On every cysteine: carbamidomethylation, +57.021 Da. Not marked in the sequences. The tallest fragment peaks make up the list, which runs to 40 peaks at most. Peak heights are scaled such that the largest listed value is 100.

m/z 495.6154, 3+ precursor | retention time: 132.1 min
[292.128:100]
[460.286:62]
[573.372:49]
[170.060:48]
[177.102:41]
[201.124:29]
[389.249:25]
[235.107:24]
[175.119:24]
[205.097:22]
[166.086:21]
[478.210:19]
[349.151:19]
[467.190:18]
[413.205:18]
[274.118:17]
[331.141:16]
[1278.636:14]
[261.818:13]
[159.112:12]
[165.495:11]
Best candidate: SPVEVSAEILATLR, probability 90%
Formula: C65H113N17O22 | Monoisotopic mass: 1483.8246 Da | Precursor error: -0.2 ppm | Backbone bonds with an ion: 5 of 13 | Protein's organism: Cupriavidus metallidurans | Measured neutral mass: 1483.824 Da
Marked peaks: {"175.119": "y(1)", "389.249": "y(3)", "413.205": "b(4)", "460.286": "y(4)", "573.372": "y(5)"}

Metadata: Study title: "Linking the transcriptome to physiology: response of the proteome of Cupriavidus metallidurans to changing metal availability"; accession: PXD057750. Sample origin: Cupriavidus metallidurans CH34. Proteins were cut into peptides with trypsin. Recorded with HCD fragmentation (instrument: Orbitrap Exploris 480).